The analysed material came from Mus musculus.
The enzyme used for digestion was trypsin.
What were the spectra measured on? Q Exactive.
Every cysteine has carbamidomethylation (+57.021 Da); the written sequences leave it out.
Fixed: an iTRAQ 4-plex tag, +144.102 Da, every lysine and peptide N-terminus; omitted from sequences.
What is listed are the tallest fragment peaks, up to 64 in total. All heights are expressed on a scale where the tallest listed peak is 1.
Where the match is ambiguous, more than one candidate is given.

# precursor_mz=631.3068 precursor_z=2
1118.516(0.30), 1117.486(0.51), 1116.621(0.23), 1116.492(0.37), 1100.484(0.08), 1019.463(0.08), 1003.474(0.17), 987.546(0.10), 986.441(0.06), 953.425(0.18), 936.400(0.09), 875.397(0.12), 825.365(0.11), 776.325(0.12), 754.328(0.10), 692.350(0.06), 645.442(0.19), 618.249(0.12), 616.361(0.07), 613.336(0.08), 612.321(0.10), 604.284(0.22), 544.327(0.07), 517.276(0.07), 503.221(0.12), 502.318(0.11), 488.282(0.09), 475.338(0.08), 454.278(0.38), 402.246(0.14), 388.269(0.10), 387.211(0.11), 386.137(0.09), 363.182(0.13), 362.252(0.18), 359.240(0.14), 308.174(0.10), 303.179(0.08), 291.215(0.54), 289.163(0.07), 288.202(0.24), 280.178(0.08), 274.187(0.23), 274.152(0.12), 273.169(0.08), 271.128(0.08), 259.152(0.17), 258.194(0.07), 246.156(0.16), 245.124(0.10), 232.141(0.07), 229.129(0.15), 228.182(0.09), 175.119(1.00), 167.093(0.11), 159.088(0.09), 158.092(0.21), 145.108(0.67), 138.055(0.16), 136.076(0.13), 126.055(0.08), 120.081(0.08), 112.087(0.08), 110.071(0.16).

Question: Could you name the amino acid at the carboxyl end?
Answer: That is arginine (R).

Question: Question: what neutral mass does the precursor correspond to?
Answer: 1260.599 Da, where the mass equals 2 times (m/z − 1.00728).

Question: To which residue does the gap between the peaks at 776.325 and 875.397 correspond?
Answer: The step is 99.072; valine (V) has residue mass 99.068 and matches it.

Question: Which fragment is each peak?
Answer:
mz,ion
175.119,y1+ +R
604.284,y4+ +ENW
776.325,y6+ +GD
875.397,y7+ +V
259.152,b1+ +N
387.211,b2+ +Q
158.092,y1-NH3+
986.441,y8-NH3+
112.087,imm R-NH3
145.108,whole tag

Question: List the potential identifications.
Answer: NQVGDENWR (99%)

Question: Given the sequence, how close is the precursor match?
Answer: Calculation gives m/z 631.3057, hence an error of +1.7 ppm.

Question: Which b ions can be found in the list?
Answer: b1 and b2.

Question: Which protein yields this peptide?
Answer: Transportin-1 (Tnpo1, Q8BFY9), residues 870 to 878.

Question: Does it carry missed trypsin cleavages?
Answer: None were missed.